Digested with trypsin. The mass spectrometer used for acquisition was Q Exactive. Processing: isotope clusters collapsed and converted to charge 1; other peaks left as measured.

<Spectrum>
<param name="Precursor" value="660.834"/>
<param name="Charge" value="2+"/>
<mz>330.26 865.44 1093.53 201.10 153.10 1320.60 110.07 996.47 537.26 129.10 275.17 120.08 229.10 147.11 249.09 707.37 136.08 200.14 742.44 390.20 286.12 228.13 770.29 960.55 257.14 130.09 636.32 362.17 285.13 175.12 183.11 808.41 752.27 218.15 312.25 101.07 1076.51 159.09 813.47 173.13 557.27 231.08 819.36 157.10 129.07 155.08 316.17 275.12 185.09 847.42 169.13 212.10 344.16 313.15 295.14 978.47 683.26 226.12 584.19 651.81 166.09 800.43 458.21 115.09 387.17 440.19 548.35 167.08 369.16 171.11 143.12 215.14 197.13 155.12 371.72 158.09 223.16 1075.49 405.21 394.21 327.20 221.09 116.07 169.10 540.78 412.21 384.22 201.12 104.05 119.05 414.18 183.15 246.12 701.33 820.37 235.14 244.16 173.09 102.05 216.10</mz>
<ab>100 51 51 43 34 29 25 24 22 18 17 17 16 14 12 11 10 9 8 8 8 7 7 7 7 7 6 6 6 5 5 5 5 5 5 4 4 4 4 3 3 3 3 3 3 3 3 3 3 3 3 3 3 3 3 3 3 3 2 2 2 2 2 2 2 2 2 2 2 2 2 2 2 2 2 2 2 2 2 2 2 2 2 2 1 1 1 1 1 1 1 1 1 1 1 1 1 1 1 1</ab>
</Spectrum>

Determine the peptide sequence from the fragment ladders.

Neutral mass 1319.653 Da (precursor m/z 660.834, 2+).

y ions read from the C-terminal end; the starting point is water plus a proton (19.018):
y1 147.11: +128.09 = K
y2 218.15: +71.04 = A
y3 275.17: +57.02 = G
y4 390.20: +115.03 = D
y5 537.26: +147.06 = F
y6 636.32: +99.06 = V
y7 707.37: +71.05 = A
y8 808.41: +101.04 = T
y9 865.44: +57.03 = G
y10 996.47: +131.03 = M
y11 1093.53: +97.06 = P
Last y ion to whole peptide (MH+): 227.13 = maybe A + R, or L/I + N, or Q + V; order not shown

Series: b; read from: N-terminus; start: a proton (1.007):
b ion 129.07: +128.06 = maybe Q, or A + G; order not shown
b ion 228.13: +99.06 = V

The steps fix [128.06 Da]VPMGTAVFDGAK, where a mass stands for residues that they leave open.

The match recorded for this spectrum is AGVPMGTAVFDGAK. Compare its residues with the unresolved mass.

The gap of 128.06 is AG, calculated 128.059.
Its calculated mass is 1319.654 Da, and the precursor gives 1319.653.

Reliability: 99%
Fragment ions: y(1) +K 147.11; y(2) +A 218.15; y(3) +G 275.17; y(4) +D 390.20; y(5) +F 537.26; y(6) +V 636.32; y(7) +A 707.37; y(8) +T 808.41; y(9) +G 865.44; y(10) +M 996.47; y(11) +P 1093.53; b(2) +AG 129.07; b(3) +V 228.13; y(1)-H2O 129.10; y(1)-NH3 130.09; y(2)-NH3 201.12; y(9)-H2O 847.42; y(10)-H2O 978.47; y(11)-NH3 1076.51; a(2) 101.07; a(3) 200.14; internal PMG 286.12; internal PMGT 387.17; internal PMGTAV 557.27; imm(M) 104.05; imm(F) 120.08